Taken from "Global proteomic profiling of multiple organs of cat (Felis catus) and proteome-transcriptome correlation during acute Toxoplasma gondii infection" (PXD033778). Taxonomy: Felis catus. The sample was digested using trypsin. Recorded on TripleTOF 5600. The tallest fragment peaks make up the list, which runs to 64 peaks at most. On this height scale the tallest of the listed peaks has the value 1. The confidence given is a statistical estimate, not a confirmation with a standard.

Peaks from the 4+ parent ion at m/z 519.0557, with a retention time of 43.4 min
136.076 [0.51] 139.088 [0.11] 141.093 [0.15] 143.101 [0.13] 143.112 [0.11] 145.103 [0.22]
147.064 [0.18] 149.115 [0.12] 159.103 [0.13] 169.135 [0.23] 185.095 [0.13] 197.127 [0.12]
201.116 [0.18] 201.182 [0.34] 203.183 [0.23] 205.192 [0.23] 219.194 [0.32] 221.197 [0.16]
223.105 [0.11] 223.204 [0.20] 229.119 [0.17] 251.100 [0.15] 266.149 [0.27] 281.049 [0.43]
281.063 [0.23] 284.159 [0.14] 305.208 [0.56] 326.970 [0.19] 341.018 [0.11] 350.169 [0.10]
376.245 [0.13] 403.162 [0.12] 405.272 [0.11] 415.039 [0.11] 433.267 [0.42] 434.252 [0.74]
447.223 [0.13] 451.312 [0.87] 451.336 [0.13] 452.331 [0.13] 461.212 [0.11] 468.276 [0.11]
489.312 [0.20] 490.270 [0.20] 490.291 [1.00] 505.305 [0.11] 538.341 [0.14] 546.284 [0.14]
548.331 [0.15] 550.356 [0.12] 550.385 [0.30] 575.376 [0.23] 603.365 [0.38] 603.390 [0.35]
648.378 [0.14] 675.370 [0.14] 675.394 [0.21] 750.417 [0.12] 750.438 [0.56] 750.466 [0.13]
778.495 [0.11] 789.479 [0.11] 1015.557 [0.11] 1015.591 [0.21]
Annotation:
451.312  y1
550.385  y2
778.495  y4
433.267  b1
490.291  b2
603.365  b3
750.438  b4
1015.591  b7-H2O
405.272  a1
575.376  a3
266.149  int PVS-H2O
284.159  int PVS
350.169  int VSY
447.223  int PVSY
546.284  int PVSYV
136.076  imm(Y)
305.208  whole tag
First choice: (+304.21)-QGIFPVSYVEVVK(+304.21)
How sure: 0.99
Mods: an iTRAQ 8-plex tag on the N-terminus and an iTRAQ 8-plex tag on K13 | Elemental formula: C84[13C]14H157N21[15N]2O25 | Error: -9.4 ppm | Intensity explained: 42% | Bond coverage: 7 of 12 | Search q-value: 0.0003 | Organism: Felis catus | Observed mass: 2072.194 Da | Order taken from the database: P5-V9, E10-V11